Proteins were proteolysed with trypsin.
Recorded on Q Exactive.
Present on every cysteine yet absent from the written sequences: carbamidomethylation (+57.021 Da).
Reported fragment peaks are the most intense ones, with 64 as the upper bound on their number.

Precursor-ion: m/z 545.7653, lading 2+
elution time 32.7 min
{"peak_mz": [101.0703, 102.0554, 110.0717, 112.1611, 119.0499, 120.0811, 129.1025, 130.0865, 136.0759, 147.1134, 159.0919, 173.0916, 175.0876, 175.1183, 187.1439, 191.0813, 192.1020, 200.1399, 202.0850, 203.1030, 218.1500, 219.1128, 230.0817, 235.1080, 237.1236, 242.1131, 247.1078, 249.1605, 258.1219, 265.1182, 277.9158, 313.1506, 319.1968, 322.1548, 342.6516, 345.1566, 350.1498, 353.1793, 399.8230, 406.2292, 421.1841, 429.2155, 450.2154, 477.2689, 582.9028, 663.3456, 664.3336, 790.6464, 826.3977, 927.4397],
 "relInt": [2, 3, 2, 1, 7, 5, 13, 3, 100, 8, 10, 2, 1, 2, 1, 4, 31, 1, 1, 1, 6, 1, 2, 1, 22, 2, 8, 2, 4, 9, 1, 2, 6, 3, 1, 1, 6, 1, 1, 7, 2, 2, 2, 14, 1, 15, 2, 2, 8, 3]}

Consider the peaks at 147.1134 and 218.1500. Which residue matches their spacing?
The residue mass of alanine (A) is 71.0371, which matches the gap of 71.0366.

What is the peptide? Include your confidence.
YTYWASTAK
ID confidence: secure, 99%
Also possible: none

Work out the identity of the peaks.
147.1134 -> y1, 218.1500 -> y2, 319.1968 -> y3, 406.2292 -> y4, 477.2689 -> y5, 663.3456 -> y6, 265.1182 -> b2, 129.1025 -> y1-18, 130.0865 -> y1-17, 200.1399 -> y2-18, 247.1078 -> b2-18, 237.1236 -> a2, 173.0916 -> int TA, 258.1219 -> int WA, 322.1548 -> int YW-28, 345.1566 -> int WAS, 350.1498 -> int YW, 421.1841 -> int YWA, 136.0759 -> immonium Y, 159.0919 -> immonium W

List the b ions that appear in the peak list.
b2.

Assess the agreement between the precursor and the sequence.
The m/z calculates to 545.7638, so the error is +2.7 ppm.